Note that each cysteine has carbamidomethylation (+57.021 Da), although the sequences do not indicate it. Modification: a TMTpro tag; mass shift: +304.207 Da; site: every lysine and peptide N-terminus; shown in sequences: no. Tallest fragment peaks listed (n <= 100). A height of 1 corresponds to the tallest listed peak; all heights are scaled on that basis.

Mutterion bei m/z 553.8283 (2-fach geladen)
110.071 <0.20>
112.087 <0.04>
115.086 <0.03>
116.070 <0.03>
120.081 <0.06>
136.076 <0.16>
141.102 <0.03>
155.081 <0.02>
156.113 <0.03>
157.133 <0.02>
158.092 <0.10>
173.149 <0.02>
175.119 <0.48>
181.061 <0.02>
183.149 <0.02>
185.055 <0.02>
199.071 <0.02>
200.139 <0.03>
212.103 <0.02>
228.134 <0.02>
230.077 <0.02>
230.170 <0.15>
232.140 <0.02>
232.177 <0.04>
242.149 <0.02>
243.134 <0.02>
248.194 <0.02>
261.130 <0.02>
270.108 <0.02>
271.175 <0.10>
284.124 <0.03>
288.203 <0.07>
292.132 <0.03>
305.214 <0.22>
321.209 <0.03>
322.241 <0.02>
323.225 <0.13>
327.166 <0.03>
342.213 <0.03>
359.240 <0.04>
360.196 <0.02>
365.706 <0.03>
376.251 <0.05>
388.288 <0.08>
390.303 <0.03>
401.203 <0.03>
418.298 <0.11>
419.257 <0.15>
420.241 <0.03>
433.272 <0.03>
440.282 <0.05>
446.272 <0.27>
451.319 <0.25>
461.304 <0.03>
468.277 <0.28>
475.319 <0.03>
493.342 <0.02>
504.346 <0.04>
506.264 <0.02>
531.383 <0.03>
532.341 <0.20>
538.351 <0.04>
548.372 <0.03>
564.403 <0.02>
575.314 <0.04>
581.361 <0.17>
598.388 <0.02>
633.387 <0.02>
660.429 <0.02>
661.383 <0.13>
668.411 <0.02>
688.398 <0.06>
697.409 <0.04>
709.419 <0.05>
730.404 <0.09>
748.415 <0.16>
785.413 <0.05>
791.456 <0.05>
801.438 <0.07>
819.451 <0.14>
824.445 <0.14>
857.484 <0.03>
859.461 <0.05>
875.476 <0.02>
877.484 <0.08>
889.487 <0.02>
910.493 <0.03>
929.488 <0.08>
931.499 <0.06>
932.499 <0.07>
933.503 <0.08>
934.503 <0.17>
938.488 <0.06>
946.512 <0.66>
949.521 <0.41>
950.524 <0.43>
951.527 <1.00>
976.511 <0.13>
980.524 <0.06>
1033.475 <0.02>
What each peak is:
112.087	R-17 immonium
158.092	y1-17
175.119	y1
271.175	y2-17
288.203	y2
305.214	tag ion
342.213	y3-17
359.240	y3
401.203	int LESA
419.257	b1
446.272	y4
504.346	a2
532.341	b2
575.314	y5
633.387	a3
661.383	b3
688.398	y6
730.404	b4-18
748.415	b4
791.456	a5
801.438	b5-18
819.451	b5
Candidate: NLESALR
P(correct): 99%
Modifications: only the fixed ones
Elemental formula: C41[13C]7H84N12[15N]2O15
Backbone bonds with an ion: 6 of 6
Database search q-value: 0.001

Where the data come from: The origin of the sample is Mus musculus. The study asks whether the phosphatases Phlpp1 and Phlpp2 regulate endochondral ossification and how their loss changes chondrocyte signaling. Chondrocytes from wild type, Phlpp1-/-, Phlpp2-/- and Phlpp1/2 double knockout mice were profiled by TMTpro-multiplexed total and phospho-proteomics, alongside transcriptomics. Proteolysis was carried out with trypsin. The instrument used was Orbitrap Fusion Lumos.